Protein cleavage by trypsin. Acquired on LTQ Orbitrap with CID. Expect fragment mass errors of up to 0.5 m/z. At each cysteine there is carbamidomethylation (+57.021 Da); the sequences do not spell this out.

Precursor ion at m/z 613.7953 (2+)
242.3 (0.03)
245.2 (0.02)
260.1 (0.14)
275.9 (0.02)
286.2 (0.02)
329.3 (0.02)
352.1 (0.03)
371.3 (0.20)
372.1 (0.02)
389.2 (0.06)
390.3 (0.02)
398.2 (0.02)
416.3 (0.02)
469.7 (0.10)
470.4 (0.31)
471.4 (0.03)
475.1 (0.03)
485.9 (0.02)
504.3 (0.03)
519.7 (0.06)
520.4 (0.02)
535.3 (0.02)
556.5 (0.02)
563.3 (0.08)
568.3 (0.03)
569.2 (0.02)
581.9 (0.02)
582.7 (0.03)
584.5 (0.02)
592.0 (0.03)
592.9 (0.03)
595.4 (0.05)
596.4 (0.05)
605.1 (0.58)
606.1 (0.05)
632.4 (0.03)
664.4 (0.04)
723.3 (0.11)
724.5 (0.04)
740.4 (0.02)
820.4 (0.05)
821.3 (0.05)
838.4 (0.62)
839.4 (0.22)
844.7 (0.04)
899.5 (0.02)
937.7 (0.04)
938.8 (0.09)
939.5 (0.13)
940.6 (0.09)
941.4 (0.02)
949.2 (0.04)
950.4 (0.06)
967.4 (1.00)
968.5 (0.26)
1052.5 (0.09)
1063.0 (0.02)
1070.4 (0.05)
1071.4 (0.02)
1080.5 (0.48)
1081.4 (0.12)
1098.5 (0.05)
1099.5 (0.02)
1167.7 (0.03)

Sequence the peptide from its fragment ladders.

Precursor (2+) at m/z 613.7953: neutral mass 1225.576 Da.

y ladder from the C-terminus, baseline water + proton = 19.018:
y2 260.1: +241.1 = tentatively K/Q + L/I, order unknown
y3 389.2: +129.1 = E
y4 504.3: +115.1 = D
y5 664.4: +160.1 = C(+57.02)
y? 1070.4: +406.0 = a gap, not read here
Step from the final y ion to the whole peptide (MH+): 156.2 = R

The b-ion series, read from the N-terminus, with a start of 1.007 (one proton):
b? 416.3: +415.3 = a gap, not read here
b? 563.3: +147.0 = F
b? 723.3: +160.0 = C(+57.02)
b? 838.4: +115.1 = D
b? 967.4: +129.0 = E
b? 1080.5: +113.1 = L/I
Going from the last b ion to the whole peptide (MH+ minus water): 128.1 = K/Q

Given the precursor mass, the b ion at 416.3 and the y ion at 1070.4 break bonds that are 259.1 apart: tentatively C(+57.02) + V, or K/Q + M, order unknown

These steps get as far as R[259.1]FCDEL(K/Q), leaving the gaps open. Read L as L or I.

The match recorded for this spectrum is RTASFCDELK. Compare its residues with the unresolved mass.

TAS accounts for the 259.1 gap (calc. 259.117).
Peptide mass: 1225.576 Da (calculated).

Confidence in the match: confident, 99%
Interpreted peaks: 260.1 (y2), 389.2 (y3), 390.3 (y3 M+1), 398.2 (b4-H2O), 416.3 (b4), 504.3 (y4), 563.3 (b5), 605.1 (precursor-H2O 2+), 664.4 (y5), 723.3 (b6), 724.5 (b6 M+1), 820.4 (b7-H2O), 821.3 (b7-NH3), 838.4 (b7), 839.4 (b7 M+1), 939.5 (a8), 950.4 (b8-NH3), 967.4 (b8), 968.5 (b8 M+1), 1052.5 (y9-H2O or a9), 1070.4 (y9), 1071.4 (y9 M+1), 1080.5 (b9), 1081.4 (b9 M+1)